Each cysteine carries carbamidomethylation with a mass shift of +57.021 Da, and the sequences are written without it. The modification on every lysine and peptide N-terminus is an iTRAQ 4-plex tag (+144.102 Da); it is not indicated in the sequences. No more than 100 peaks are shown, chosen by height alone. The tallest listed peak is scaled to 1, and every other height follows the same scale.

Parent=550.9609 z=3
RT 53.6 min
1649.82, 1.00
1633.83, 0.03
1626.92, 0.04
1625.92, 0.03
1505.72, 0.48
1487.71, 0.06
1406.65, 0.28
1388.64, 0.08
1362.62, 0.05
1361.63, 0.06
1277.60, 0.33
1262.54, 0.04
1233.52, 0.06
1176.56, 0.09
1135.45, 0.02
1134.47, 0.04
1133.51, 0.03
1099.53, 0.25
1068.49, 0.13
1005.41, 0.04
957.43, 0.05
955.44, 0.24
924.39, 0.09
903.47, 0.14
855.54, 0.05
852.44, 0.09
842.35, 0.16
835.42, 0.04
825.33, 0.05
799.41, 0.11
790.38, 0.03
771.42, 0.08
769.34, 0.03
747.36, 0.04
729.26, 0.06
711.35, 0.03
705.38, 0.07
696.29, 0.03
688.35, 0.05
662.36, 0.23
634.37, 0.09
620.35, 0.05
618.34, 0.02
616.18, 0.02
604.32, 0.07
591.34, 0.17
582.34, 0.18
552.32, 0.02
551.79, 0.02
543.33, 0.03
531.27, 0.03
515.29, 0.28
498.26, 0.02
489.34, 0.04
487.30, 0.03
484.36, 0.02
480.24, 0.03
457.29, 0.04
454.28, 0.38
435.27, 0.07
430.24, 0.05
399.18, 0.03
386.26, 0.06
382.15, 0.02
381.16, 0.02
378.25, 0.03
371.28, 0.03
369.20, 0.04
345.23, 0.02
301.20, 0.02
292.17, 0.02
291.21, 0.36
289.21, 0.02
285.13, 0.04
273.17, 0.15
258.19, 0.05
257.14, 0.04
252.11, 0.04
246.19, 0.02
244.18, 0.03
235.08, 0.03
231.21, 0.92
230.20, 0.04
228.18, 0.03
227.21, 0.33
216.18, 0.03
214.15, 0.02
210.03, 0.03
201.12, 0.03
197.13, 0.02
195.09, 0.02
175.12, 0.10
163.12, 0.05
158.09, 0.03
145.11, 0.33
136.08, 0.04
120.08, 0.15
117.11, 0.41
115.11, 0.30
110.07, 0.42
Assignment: QIEFHFNHYK (99%)
Elemental formula: C73[13C]6H111N19[15N]2O18
Theoretical neutral mass: 1649.8558 Da
Matched intensity: 33%
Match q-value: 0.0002
Organism: Neisseria gonorrhoeae
Precursor neutral mass: 1649.861 Da
Stretches of unproven order: H5-F6
Fragment matches: 291.21 [y1 +K]; 454.28 [y2 +Y]; 591.34 [y3 +H]; 705.38 [y4 +N]; 273.17 [b1 +Q]; 386.26 [b2 +I]; 515.29 [b3 +E]; 662.36 [b4 +F]; 688.35 [y4-NH3]; 835.42 [y5-NH3]; 487.30 [a3]; 634.37 [a4]; 399.18 [int(HFN)]; 110.07 [imm(H)]; 120.08 [imm(F)]; 136.08 [imm(Y)]; 145.11 [tag ion]; 115.11 [reporter]; 117.11 [reporter]

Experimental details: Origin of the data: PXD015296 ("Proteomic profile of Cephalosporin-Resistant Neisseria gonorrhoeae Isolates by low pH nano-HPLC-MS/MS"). The sample was sourced from Neisseria gonorrhoeae. The study compares the whole-cell proteomes of three extended-spectrum cephalosporin-resistant Neisseria gonorrhoeae clinical isolates with the susceptible reference strain ATCC 49226 to explore resistance mechanisms. All four strains were labelled with iTRAQ 4plex, mixed, and fractionated by high-pH reversed-phase chromatography before low-pH nano-LC-MS/MS. The sample: material: cells; medium: GC agar; time: 20 h growth; extract: whole-cell lysate, tryptic peptides; itraq channels: reference strain ATCC 49226 (114) and three cephalosporin-resistant clinical isolates (115, 116, 117). Peptides were produced with trypsin as the protease. Instrument = Q Exactive.